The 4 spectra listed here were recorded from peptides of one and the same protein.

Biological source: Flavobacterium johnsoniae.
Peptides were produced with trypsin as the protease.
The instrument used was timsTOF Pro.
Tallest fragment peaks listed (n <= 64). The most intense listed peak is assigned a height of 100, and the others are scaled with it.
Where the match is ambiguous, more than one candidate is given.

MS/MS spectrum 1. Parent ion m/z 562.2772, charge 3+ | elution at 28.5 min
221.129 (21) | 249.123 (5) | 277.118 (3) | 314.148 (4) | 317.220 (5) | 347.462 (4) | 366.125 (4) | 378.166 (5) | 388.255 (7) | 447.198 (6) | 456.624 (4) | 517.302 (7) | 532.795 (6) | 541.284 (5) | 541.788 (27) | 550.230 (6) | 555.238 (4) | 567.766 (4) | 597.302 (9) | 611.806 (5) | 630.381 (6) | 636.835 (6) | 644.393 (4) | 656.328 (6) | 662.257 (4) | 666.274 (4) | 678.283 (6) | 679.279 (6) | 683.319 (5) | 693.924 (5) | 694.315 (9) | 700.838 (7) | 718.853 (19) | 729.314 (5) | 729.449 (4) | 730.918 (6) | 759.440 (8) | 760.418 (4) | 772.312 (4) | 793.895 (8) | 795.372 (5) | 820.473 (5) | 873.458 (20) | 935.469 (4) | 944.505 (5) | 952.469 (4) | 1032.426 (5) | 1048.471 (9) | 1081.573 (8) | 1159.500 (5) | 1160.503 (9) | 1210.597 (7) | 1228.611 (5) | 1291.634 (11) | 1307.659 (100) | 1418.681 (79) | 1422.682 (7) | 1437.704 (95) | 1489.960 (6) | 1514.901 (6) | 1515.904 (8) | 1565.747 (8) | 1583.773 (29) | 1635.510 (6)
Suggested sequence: TFEPEHADQLEAGIK
Confidence: confident
Identified fragments:
221.129 (21) <a2> | 249.123 (5) <b2> | 277.118 (3) <int. FE> | 314.148 (4) <n/a> | 317.220 (5) <y3> | 347.462 (4) <n/a> | 366.125 (4) <n/a> | 378.166 (5) <b3> | 388.255 (7) <y4> | 447.198 (6) <n/a> | 456.624 (4) <n/a> | 517.302 (7) <y5> | 532.795 (6) <n/a> | 541.284 (5) <y10^2+> | 541.788 (27) <n/a> | 550.230 (6) <n/a> | 555.238 (4) <n/a> | 567.766 (4) <n/a> | 597.302 (9) <n/a> | 611.806 (5) <n/a> | 630.381 (6) <y6> | 636.835 (6) <n/a> | 644.393 (4) <n/a> | 656.328 (6) <n/a> | 662.257 (4) <n/a> | 666.274 (4) <n/a> | 678.283 (6) <int. PEHADQ> | 679.279 (6) <n/a> | 683.319 (5) <n/a> | 693.924 (5) <n/a> | 694.315 (9) <n/a> | 700.838 (7) <n/a> | 718.853 (19) <y13^2+> | 729.314 (5) <n/a> | 729.449 (4) <n/a> | 730.918 (6) <n/a> | 759.440 (8) <n/a> | 760.418 (4) <n/a> | 772.312 (4) <n/a> | 793.895 (8) <n/a> | 795.372 (5) <n/a> | 820.473 (5) <n/a> | 873.458 (20) <y8> | 935.469 (4) <n/a> | 944.505 (5) <y9> | 952.469 (4) <n/a> | 1032.426 (5) <n/a> | 1048.471 (9) <n/a> | 1081.573 (8) <y10> | 1159.500 (5) <n/a> | 1160.503 (9) <n/a> | 1210.597 (7) <y11> | 1228.611 (5) <n/a> | 1291.634 (11) <n/a> | 1307.659 (100) <y12> | 1418.681 (79) <y13-18> | 1422.682 (7) <n/a> | 1437.704 (95) <n/a> | 1489.960 (6) <n/a> | 1514.901 (6) <n/a> | 1515.904 (8) <n/a> | 1565.747 (8) <y14-18> | 1583.773 (29) <y14> | 1635.510 (6) <n/a>

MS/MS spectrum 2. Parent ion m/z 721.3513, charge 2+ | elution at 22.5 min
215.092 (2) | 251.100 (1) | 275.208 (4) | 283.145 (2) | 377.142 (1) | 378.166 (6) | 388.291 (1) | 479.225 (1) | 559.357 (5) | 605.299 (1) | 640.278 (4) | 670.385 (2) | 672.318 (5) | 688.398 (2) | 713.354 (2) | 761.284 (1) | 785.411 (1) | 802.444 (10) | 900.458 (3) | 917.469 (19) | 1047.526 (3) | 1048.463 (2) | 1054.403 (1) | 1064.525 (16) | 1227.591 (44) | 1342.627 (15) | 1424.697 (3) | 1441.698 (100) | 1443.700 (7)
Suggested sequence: VDYFDNEGNIKK
Confidence: confident
Identified fragments:
215.092 (2) <n/a> | 251.100 (1) <n/a> | 275.208 (4) <y2> | 283.145 (2) <n/a> | 377.142 (1) <n/a> | 378.166 (6) <b3> | 388.291 (1) <y3> | 479.225 (1) <n/a> | 559.357 (5) <y5> | 605.299 (1) <y10-18^2+> | 640.278 (4) <n/a> | 670.385 (2) <y6-18> | 672.318 (5) <n/a> | 688.398 (2) <y6> | 713.354 (2) <n/a> | 761.284 (1) <n/a> | 785.411 (1) <y7-17> | 802.444 (10) <y7> | 900.458 (3) <n/a> | 917.469 (19) <y8> | 1047.526 (3) <n/a> | 1048.463 (2) <n/a> | 1054.403 (1) <b9> | 1064.525 (16) <y9> | 1227.591 (44) <y10> | 1342.627 (15) <y11> | 1424.697 (3) <n/a> | 1441.698 (100) <parent> | 1443.700 (7) <n/a>

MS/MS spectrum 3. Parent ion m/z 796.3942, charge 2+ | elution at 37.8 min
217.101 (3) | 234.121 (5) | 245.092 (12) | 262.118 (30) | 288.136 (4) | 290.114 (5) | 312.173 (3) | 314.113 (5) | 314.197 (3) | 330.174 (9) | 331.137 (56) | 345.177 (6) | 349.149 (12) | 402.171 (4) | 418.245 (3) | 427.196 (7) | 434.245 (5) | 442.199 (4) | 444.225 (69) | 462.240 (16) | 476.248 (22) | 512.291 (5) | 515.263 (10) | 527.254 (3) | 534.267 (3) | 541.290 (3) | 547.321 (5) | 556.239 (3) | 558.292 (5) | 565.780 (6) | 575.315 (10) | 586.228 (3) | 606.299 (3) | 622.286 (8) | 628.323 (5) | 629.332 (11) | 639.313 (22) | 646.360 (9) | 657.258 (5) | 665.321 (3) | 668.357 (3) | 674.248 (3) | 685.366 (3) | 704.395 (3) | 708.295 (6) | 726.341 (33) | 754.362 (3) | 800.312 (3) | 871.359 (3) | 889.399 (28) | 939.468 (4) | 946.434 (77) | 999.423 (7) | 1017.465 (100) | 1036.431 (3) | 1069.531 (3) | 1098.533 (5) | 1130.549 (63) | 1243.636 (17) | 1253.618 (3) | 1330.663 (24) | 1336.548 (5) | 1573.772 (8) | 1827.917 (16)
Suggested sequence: NFSIIAGYSYNQSK
Confidence: confident
Identified fragments:
217.101 (3) <n/a> | 234.121 (5) <a2> | 245.092 (12) <b2-17> | 262.118 (30) <b2> | 288.136 (4) <n/a> | 290.114 (5) <n/a> | 312.173 (3) <n/a> | 314.113 (5) <n/a> | 314.197 (3) <n/a> | 330.174 (9) <n/a> | 331.137 (56) <b3-18> | 345.177 (6) <y3-17> | 349.149 (12) <b3> | 402.171 (4) <n/a> | 418.245 (3) <n/a> | 427.196 (7) <n/a> | 434.245 (5) <n/a> | 442.199 (4) <n/a> | 444.225 (69) <b4-18> | 462.240 (16) <b4> | 476.248 (22) <y4> | 512.291 (5) <n/a> | 515.263 (10) <n/a> | 527.254 (3) <n/a> | 534.267 (3) <n/a> | 541.290 (3) <n/a> | 547.321 (5) <a5> | 556.239 (3) <n/a> | 558.292 (5) <b5-17> | 565.780 (6) <y10^2+> | 575.315 (10) <b5> | 586.228 (3) <n/a> | 606.299 (3) <n/a> | 622.286 (8) <y5-17> | 628.323 (5) <n/a> | 629.332 (11) <b6-17> | 639.313 (22) <y5> | 646.360 (9) <b6> | 657.258 (5) <n/a> | 665.321 (3) <n/a> | 668.357 (3) <n/a> | 674.248 (3) <n/a> | 685.366 (3) <b7-18> | 704.395 (3) <n/a> | 708.295 (6) <n/a> | 726.341 (33) <y6> | 754.362 (3) <n/a> | 800.312 (3) <n/a> | 871.359 (3) <n/a> | 889.399 (28) <y7> | 939.468 (4) <n/a> | 946.434 (77) <y8> | 999.423 (7) <n/a> | 1017.465 (100) <y9> | 1036.431 (3) <n/a> | 1069.531 (3) <n/a> | 1098.533 (5) <b10-18> | 1130.549 (63) <y10> | 1243.636 (17) <y11> | 1253.618 (3) <n/a> | 1330.663 (24) <y12> | 1336.548 (5) <n/a> | 1573.772 (8) <n/a> | 1827.917 (16) <n/a>

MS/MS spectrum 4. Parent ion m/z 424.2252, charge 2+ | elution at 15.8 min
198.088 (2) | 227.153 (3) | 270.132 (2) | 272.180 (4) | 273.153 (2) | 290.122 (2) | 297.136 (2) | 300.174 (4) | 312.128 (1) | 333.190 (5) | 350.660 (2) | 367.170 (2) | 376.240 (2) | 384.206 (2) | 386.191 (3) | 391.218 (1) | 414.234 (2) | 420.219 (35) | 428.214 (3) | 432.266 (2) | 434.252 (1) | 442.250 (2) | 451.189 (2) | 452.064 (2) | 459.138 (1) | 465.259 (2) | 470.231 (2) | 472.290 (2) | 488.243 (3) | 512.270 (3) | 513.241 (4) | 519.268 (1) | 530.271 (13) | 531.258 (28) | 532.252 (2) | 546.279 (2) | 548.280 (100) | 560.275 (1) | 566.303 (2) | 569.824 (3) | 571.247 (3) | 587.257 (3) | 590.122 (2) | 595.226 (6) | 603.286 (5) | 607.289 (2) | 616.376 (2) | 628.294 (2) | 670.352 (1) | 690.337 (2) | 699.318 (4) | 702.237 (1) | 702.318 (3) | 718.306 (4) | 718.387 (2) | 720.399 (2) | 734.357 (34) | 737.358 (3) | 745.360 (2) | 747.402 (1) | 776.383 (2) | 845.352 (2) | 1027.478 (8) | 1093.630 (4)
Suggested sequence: LWQSTGR
Confidence: fairly confident
Identified fragments:
198.088 (2) <n/a> | 227.153 (3) <n/a> | 270.132 (2) <n/a> | 272.180 (4) <a2> | 273.153 (2) <n/a> | 290.122 (2) <n/a> | 297.136 (2) <n/a> | 300.174 (4) <b2> | 312.128 (1) <n/a> | 333.190 (5) <y3> | 350.660 (2) <n/a> | 367.170 (2) <n/a> | 376.240 (2) <n/a> | 384.206 (2) <n/a> | 386.191 (3) <n/a> | 391.218 (1) <n/a> | 414.234 (2) <n/a> | 420.219 (35) <y4> | 428.214 (3) <n/a> | 432.266 (2) <n/a> | 434.252 (1) <n/a> | 442.250 (2) <n/a> | 451.189 (2) <n/a> | 452.064 (2) <n/a> | 459.138 (1) <n/a> | 465.259 (2) <n/a> | 470.231 (2) <n/a> | 472.290 (2) <n/a> | 488.243 (3) <n/a> | 512.270 (3) <n/a> | 513.241 (4) <n/a> | 519.268 (1) <n/a> | 530.271 (13) <y5-18> | 531.258 (28) <y5-17> | 532.252 (2) <n/a> | 546.279 (2) <n/a> | 548.280 (100) <y5> | 560.275 (1) <n/a> | 566.303 (2) <n/a> | 569.824 (3) <n/a> | 571.247 (3) <n/a> | 587.257 (3) <n/a> | 590.122 (2) <n/a> | 595.226 (6) <n/a> | 603.286 (5) <n/a> | 607.289 (2) <n/a> | 616.376 (2) <n/a> | 628.294 (2) <n/a> | 670.352 (1) <n/a> | 690.337 (2) <n/a> | 699.318 (4) <n/a> | 702.237 (1) <n/a> | 702.318 (3) <n/a> | 718.306 (4) <n/a> | 718.387 (2) <n/a> | 720.399 (2) <n/a> | 734.357 (34) <y6> | 737.358 (3) <n/a> | 745.360 (2) <n/a> | 747.402 (1) <n/a> | 776.383 (2) <n/a> | 845.352 (2) <n/a> | 1027.478 (8) <n/a> | 1093.630 (4) <n/a>

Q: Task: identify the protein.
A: Iron complex outermembrane recepter protein (SAMN05444388_10522, A0A1M5NIL7).

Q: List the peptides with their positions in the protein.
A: LWQSTGR (178-184), VDYFDNEGNIKK (542-553), TFEPEHADQLEAGIK (608-622), NFSIIAGYSYNQSK (674-687).

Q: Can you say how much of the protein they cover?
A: 48 of 809 residues covered (6%).